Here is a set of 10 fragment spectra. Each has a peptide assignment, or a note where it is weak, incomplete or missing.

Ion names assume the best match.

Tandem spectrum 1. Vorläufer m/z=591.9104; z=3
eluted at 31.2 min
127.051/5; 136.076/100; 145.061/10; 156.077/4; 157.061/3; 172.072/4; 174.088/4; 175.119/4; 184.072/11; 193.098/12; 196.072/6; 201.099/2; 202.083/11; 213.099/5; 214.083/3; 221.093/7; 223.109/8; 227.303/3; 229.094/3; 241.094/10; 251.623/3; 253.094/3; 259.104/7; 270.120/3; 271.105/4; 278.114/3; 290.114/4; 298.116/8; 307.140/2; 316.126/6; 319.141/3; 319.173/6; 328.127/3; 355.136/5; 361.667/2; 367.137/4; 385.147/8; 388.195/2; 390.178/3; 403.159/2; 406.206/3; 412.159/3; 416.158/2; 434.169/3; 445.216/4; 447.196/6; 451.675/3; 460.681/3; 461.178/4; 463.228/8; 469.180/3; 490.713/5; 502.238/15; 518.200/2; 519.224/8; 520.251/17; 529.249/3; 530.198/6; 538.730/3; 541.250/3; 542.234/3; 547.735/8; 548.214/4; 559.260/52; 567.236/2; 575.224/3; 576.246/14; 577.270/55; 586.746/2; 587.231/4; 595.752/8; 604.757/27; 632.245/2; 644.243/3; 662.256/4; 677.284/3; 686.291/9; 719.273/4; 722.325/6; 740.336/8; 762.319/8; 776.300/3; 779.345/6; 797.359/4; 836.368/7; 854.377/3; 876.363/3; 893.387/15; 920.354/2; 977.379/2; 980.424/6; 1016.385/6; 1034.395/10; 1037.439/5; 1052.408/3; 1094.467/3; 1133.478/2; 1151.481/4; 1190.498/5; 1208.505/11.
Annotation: none made
Peptide matches: unassigned

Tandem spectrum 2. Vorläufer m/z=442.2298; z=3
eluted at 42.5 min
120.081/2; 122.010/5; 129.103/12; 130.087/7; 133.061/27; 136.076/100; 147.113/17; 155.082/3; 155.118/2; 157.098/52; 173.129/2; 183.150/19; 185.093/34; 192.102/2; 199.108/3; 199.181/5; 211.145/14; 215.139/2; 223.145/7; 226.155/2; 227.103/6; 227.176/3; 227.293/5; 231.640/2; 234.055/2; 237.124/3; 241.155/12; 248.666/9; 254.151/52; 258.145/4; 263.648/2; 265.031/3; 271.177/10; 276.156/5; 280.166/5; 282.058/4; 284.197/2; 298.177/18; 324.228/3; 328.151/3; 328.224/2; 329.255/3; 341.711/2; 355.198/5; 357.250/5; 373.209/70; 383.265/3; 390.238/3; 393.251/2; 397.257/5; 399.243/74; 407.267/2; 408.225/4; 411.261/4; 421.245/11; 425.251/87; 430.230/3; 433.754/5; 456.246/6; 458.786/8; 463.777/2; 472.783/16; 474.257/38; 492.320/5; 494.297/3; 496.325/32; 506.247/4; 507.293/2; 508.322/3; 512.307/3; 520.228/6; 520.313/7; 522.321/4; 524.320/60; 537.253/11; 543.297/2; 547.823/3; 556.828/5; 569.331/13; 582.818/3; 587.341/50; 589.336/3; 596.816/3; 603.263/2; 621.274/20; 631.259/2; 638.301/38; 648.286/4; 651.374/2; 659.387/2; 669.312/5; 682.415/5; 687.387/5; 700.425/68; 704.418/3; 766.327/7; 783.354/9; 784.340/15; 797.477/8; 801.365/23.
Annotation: none made
Peptide matches: unidentified

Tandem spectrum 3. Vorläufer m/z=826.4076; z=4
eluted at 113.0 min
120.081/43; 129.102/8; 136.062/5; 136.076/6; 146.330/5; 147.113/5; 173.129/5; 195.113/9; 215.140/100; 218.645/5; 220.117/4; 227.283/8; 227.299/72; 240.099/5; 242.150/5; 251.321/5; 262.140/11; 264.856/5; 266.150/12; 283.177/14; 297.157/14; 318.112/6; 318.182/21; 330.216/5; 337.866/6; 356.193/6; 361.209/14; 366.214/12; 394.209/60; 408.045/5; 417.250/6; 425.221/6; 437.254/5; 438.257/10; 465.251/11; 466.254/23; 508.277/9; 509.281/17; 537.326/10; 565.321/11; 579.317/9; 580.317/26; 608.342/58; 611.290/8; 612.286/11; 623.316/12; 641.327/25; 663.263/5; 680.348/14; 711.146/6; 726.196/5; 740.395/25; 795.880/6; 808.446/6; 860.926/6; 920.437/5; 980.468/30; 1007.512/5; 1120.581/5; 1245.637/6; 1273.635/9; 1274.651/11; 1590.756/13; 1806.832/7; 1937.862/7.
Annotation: none made
Peptide matches: no peptide assigned

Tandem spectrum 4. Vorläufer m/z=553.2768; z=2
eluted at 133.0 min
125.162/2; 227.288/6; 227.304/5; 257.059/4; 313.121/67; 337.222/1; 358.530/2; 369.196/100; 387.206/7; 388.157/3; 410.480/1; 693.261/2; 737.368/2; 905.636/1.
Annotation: none made
Peptide matches: none found

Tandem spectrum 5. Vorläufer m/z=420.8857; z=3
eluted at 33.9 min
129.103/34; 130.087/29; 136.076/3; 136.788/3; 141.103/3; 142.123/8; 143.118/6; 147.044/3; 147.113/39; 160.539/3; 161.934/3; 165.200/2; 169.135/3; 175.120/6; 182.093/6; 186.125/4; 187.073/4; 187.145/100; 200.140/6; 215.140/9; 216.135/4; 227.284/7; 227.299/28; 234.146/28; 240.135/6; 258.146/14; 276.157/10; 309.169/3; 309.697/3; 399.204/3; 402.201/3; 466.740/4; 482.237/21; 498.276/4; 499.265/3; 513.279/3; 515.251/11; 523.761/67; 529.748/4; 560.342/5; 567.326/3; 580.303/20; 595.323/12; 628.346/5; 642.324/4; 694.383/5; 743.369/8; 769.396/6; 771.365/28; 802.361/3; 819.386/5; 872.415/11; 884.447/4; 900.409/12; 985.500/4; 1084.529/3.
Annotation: {"147.11": "y1+", "276.16": "y2+", "819.39": "y6+", "466.74": "y7++", "523.76": "y8++", "580.30": "y9++", "215.14": "b2+", "985.50": "b8+", "129.10": "y1-H2O+", "130.09": "y1-NH3+", "258.15": "y2-H2O+", "802.36": "y6-NH3+", "515.25": "y8-NH3++", "187.15": "a2+", "513.28": "internal-NIRE"}
Peptide matches:
1. TINIREEEEK [0.95]

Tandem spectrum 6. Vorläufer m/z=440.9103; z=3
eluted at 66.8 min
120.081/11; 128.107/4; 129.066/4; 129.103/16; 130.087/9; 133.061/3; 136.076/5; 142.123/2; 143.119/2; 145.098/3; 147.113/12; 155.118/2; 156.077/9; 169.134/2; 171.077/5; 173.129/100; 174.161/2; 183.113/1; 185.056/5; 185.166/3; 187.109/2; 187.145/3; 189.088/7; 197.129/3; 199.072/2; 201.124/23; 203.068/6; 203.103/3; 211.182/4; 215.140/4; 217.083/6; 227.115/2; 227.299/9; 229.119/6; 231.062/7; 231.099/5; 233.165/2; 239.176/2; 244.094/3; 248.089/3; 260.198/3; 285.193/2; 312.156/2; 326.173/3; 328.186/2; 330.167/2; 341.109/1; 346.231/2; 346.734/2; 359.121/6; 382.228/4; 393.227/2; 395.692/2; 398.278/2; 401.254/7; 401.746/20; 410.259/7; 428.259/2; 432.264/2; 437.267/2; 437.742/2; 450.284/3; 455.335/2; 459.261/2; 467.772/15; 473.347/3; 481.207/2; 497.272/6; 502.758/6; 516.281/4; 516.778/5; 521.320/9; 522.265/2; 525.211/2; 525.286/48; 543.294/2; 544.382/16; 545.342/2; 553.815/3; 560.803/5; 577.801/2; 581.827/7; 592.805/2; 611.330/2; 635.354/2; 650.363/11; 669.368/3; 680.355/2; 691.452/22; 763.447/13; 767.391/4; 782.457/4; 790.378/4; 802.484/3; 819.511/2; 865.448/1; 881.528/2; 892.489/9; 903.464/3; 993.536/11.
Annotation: none made
Peptide matches: unassigned

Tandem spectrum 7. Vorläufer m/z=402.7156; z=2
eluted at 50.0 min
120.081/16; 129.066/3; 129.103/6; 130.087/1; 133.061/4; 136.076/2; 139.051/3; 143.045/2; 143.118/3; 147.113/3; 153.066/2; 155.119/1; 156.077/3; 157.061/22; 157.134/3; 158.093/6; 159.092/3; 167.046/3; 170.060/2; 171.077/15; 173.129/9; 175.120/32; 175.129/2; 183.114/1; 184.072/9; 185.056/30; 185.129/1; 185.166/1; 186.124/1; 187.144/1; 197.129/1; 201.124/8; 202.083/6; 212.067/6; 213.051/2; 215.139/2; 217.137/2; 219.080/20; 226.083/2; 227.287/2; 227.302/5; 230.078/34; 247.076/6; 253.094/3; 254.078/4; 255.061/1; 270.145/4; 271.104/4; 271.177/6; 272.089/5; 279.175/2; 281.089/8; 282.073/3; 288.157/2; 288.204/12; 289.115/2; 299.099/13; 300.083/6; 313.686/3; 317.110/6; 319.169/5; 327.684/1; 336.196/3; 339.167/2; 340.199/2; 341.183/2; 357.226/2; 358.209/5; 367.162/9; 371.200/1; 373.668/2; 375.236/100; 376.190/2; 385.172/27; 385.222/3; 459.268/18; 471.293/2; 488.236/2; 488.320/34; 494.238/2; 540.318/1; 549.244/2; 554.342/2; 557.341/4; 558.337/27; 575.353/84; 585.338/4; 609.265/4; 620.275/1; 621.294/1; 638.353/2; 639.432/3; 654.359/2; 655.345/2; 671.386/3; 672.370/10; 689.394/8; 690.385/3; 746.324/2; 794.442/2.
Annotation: none made
Peptide matches: unknown

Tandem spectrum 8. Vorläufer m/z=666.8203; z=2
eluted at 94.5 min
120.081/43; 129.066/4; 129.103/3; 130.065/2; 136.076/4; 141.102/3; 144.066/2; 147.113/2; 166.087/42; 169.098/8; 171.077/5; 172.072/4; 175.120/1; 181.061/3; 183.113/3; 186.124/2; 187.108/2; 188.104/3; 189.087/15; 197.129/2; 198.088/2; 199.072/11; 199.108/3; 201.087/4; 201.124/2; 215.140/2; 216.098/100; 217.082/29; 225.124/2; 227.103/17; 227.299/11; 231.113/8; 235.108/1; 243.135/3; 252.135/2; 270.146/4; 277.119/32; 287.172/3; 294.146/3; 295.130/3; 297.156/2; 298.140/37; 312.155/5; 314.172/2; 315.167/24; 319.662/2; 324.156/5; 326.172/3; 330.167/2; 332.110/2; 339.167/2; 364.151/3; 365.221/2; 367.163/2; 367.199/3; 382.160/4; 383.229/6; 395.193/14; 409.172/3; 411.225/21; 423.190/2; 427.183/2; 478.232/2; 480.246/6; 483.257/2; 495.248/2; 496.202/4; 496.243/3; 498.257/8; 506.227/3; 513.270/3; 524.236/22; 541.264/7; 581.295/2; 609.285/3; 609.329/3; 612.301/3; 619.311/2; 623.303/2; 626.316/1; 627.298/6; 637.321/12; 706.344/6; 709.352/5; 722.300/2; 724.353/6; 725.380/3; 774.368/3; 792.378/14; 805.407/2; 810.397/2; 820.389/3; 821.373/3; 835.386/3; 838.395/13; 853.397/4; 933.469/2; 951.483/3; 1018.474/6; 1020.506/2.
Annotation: none made
Peptide matches: unassigned

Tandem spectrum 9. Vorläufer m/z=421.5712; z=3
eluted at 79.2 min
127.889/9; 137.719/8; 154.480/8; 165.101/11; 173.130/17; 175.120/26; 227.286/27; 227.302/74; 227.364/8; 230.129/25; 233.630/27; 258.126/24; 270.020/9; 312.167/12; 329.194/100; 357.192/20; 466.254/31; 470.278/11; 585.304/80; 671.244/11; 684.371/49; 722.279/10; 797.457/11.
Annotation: none made
Peptide matches: unknown

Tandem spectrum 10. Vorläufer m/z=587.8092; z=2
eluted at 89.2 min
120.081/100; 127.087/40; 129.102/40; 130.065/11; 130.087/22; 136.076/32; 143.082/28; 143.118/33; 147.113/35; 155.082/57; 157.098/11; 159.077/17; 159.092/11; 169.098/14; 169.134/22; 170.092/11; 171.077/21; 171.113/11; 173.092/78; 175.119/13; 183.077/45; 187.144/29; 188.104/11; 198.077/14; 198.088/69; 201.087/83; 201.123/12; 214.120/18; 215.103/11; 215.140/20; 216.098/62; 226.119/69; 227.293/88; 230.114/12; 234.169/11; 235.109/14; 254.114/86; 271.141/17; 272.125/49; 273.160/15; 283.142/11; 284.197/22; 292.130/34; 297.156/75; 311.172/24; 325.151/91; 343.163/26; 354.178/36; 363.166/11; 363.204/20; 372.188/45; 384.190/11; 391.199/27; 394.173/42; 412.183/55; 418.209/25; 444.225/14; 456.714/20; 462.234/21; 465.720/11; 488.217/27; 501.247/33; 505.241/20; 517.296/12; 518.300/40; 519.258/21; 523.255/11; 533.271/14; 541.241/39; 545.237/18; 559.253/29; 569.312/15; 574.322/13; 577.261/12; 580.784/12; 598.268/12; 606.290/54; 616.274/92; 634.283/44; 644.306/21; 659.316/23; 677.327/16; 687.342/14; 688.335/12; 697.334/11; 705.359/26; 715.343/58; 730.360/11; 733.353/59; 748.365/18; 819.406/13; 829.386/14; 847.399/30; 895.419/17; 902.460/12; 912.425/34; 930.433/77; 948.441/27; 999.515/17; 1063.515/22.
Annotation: none made
Peptide matches: unidentified

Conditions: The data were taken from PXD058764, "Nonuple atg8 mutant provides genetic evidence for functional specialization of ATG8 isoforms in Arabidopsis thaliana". Sample origin: Arabidopsis thaliana. Experimental condition: strain: Col-0; material: seedlings, 7-day-old; extract: streptavidin pull-down of biotinylated proteins, on-bead trypsin digest. The enzyme used for digestion was trypsin. The mass spectrometer used was Orbitrap Exploris 480, with HCD as the fragmentation method.